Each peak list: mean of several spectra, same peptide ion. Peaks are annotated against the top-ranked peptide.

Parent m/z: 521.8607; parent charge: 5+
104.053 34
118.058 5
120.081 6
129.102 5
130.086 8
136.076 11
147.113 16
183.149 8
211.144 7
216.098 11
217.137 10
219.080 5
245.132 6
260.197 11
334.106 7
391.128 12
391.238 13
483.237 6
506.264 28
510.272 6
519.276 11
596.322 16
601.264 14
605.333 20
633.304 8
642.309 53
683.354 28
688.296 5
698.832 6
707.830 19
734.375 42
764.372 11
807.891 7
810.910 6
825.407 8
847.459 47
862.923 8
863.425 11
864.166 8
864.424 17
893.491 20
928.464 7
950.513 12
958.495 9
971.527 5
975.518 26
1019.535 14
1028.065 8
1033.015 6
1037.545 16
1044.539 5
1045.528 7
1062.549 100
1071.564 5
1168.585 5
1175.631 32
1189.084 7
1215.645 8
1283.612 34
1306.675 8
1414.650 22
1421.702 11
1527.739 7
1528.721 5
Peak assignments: 147.113 (y1), 260.197 (y2), 391.238 (y3), 506.264 (y4), 605.333 (y5), 734.375 (y6), 847.459 (y7), 975.518 (y8), 1062.549 (y9), 1175.631 (y10), 245.132 (b2), 483.237 (b4), 596.322 (b5), 683.354 (b6), 893.491 (b8), 950.513 (b9), 1037.545 (b10), 519.276 (b10^2+), 1168.585 (b11), 1283.612 (b12), 642.309 (b12^2+), 129.102 (y1-H2O), 130.086 (y1-NH3), 958.495 (y8-NH3), 1044.539 (y9-H2O), 1045.528 (y9-NH3), 1019.535 (b10-H2O), 510.272 (b10-H2O^2+), 633.304 (b12-H2O^2+), 217.137 (a2), 183.149 (internal PL-CO), 211.144 (internal PL), 216.098 (internal SQ), 219.080 (internal SM), 334.106 (internal SMD), 391.128 (internal GSMD), 601.264 (internal PLGSMD), 104.053 (immonium M)
Call: MITHISPLGSMDM(ox)LSQLEVDMLK
Assignment confidence: 0.80
Other contenders: MITHISPLGSM(ox)DMLSQLEVDMLK, 0.20
From protein: Pyrimidine/purine nucleotide 5'-monophosphate nucleosidase (ppnN, P0ADR8)
Residues: 1-23
Taxon: Escherichia coli

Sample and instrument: The sample is from Escherichia coli. Which fragmentation method? HCD.